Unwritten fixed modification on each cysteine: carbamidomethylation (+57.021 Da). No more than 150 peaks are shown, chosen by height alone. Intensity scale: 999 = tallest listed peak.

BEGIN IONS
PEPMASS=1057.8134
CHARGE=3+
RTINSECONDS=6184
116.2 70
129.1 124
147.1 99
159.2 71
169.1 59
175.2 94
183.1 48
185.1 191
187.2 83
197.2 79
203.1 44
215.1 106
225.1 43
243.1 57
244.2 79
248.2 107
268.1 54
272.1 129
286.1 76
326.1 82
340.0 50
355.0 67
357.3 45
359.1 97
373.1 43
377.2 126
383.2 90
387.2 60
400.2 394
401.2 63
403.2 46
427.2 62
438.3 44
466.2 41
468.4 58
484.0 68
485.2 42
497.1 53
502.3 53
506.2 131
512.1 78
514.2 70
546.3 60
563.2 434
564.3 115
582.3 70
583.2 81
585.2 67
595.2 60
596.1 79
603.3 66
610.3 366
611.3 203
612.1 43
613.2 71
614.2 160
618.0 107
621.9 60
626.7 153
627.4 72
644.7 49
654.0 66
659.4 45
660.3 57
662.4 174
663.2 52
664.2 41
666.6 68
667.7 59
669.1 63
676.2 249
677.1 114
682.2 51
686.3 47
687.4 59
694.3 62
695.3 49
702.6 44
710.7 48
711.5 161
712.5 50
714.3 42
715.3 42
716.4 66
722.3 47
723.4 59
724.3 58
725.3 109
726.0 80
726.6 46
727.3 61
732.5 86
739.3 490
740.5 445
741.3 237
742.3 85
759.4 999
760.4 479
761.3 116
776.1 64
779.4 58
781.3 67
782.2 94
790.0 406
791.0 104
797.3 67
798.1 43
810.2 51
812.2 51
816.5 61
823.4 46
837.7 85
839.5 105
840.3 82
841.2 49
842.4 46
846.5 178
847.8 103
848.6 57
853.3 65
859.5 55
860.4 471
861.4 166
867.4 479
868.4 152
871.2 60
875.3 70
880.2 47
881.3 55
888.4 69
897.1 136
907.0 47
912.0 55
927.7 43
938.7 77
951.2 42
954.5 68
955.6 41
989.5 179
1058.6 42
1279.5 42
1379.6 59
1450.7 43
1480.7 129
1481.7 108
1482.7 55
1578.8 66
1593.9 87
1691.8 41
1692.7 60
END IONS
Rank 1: RDQPLEQSNS(ph)DVEITTTTSETPVGEETK
Match confidence: good
Close rivals: RDQPLEQS(ph)NSDVEITTTTSETPVGEETK, speculative
Calculated monoisotopic mass: 3170.4140 Da
Order taken from the database: R1-D2, P4-L5, N9-V12, T16-S19
Peak identities (best match): a(1) or y(1)-H2O at 129.1; y(1) at 147.1; a(2) at 244.2; y(2) at 248.2; b(2) at 272.1; y(3)-H2O at 359.1; y(3) at 377.2; b(3)-NH3 at 383.2; b(3) at 400.2; b(3) 13C at 401.2; y(4) at 506.2; y(5)-NH3 at 546.3; y(5) at 563.2; y(5) 13C at 564.3; b(5) at 610.3; b(11)-H3PO4^2 at 626.7; y(6) at 662.4; b(12)-H3PO4^2 or b(11)^2 at 676.2; b(6)-NH3 at 722.3; b(12)^2 at 725.3; b(6) at 739.3; y(7) at 759.4; y(7) 13C at 760.4; b(13)^2 at 790.0; b(14)^2 at 846.5; b(15)-H3PO4^2 at 847.8; y(8) at 860.4; y(8) 13C at 861.4; b(7) at 867.4; b(7) 13C at 868.4; b(15)^2 at 897.1; b(8) at 954.5; b(8) 13C at 955.6; y(9) at 989.5; y(13) at 1379.6; y(26)^2 at 1450.7; y(14) or b(13)-H3PO4 at 1480.7; b(13) at 1578.8; y(15) at 1593.9; b(14) at 1691.8

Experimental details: Digestion protease: trypsin. Fragmented using HCD. Fragment masses are of low resolution, good to about 0.5 m/z.